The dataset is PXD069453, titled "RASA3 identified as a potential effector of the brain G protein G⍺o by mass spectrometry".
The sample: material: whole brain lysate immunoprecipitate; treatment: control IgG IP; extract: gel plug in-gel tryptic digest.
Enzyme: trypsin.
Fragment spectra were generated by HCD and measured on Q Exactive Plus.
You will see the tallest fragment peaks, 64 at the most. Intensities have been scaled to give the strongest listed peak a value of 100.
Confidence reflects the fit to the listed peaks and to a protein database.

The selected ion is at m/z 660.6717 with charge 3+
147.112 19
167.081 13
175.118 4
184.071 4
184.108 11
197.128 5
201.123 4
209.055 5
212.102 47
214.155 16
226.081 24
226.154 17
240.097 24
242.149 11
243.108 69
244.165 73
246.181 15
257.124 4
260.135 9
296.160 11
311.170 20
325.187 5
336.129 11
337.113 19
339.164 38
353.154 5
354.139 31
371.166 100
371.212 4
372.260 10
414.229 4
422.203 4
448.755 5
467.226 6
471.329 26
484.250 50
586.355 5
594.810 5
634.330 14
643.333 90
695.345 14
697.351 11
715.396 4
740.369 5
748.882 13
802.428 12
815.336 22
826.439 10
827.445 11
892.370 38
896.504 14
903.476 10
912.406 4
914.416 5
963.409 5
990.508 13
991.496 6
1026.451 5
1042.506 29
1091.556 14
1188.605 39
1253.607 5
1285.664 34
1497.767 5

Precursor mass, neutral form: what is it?
It comes to 1978.993 Da, via (m/z − 1.00728) × 3.

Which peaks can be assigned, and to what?
147.11,y(1)
244.17,y(2)
372.26,y(3)
471.33,y(4)
586.36,y(5)
715.40,y(6)
802.43,y(7)
903.48,y(8)
1091.56,y(10)
1188.61,y(11)
594.81,y(11)++
1285.66,y(12)
643.33,y(12)++
748.88,y(14)++
243.11,b(2)
371.17,b(3)
484.25,b(4)
695.35,b(6)
226.15,y(2)-H2O
634.33,y(12)-H2O++
740.37,y(14)-NH3++
226.08,b(2)-NH3
353.15,b(3)-H2O
354.14,b(3)-NH3
467.23,b(4)-NH3
990.51,p++
184.11,int PN-CO
212.10,int PN
214.16,int QI-CO
242.15,int QI
257.12,int QQ
296.16,int PPT
325.19,int IPN

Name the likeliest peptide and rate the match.
NQQIPNPPTSTSEDVKPK
Confidence: very strong

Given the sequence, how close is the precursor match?
We calculate m/z 660.6726, so the error is -1.4 ppm.